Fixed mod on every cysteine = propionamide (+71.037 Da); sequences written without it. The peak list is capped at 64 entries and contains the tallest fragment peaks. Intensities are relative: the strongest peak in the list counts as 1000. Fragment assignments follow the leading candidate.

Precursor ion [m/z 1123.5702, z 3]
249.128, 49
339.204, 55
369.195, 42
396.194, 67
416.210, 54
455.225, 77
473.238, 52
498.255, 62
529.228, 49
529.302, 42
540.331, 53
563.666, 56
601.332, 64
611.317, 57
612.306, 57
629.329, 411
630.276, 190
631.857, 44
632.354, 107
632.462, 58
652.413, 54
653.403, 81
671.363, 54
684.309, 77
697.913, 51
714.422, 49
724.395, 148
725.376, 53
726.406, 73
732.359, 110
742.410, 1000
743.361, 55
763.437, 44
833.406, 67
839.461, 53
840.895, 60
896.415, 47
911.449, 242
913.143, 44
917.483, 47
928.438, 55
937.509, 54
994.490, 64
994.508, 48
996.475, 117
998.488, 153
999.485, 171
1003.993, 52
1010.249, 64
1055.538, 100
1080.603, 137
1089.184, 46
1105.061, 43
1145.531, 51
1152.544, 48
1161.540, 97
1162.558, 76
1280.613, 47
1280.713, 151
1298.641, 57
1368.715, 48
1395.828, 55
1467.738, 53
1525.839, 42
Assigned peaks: 529.23 [y4], 630.28 [y5], 743.36 [y6], 911.45 [y8], 998.49 [y9], 1161.54 [y10], 473.24 [b5], 629.33 [b7], 742.41 [b8], 839.46 [b9], 1080.60 [b11], 1280.71 [b13], 396.19 [y3-H2O], 455.23 [b5-H2O], 611.32 [b7-H2O], 724.40 [b8-H2O], 725.38 [b8-NH3], 601.33 [a7], 339.20 [int. IPQ], 498.26 [int. PALTD], 999.49 [y9 isotope]
Suggested sequence: NVTASGVIPQISLIMGPCAGGAVYSPALTDFTF
P(correct): 90%
PTMs: only the fixed ones; Formula: C152H238N36O46S2; Monoisotopic mass: 3367.6832 Da; Precursor error: +1.6 ppm; Explained intensity: 57%; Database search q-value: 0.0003; Protein: Propionyl-CoA carboxylase beta chain, mitochondrial (PCCB, P05166); Protein positions: 183-215; Organism: Homo sapiens; Observed mass: 3367.689 Da

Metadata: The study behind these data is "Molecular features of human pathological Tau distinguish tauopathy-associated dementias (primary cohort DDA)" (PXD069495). The sample analysed here came from Homo sapiens. Pathological Tau was isolated from post-mortem brains of people with different tauopathies (Alzheimer disease, familial AD, chronic traumatic encephalopathy, corticobasal degeneration, Pick's disease, progressive supranuclear palsy, dementia with Lewy bodies) and healthy controls to map disease-specific post-translational modifications. This subset holds data-dependent acquisition runs of sarkosyl-insoluble Tau fractions from Alzheimer disease and chronic traumatic encephalopathy cases. Sample details: material: cerebral cortex; clinical group: chronic traumatic encephalopathy; extract: sarkosyl-insoluble fraction. The digestion used trypsin. Acquisition instrument: timsTOF Pro.